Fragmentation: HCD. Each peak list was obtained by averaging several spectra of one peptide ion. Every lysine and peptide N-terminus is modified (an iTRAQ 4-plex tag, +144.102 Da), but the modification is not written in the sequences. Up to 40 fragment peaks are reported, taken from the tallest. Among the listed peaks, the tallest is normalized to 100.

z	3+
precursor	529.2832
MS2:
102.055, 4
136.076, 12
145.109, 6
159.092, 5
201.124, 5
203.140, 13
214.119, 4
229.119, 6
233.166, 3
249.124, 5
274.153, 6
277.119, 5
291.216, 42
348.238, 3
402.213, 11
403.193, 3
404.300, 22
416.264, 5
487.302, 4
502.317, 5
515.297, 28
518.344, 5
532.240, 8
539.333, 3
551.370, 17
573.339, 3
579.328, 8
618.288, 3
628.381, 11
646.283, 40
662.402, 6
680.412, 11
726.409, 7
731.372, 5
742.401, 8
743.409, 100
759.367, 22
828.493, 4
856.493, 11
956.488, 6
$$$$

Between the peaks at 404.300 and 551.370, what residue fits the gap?
Gap: 147.070 | Match: phenylalanine (F) | Residue mass: 147.068

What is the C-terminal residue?
Lysine, i.e. K.

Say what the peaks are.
{"y1 +K": 291.216, "y2 +L": 404.300, "y3 +F": 551.370, "y4 +E": 680.412, "b1 +E": 274.153, "b2 +E": 403.193, "b3 +E": 532.240, "b4 +N": 646.283, "b5 +L": 759.367, "y4-H2O": 662.402, "a4": 618.288, "a5": 731.372, "immonium E": 102.055, "intact tag": 145.109}

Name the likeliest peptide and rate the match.
EEENLFEFLK
Est. probability: 99%

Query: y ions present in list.
y1, y2, y3 and y4.

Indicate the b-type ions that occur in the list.
b1, b2, b3, b4 and b5.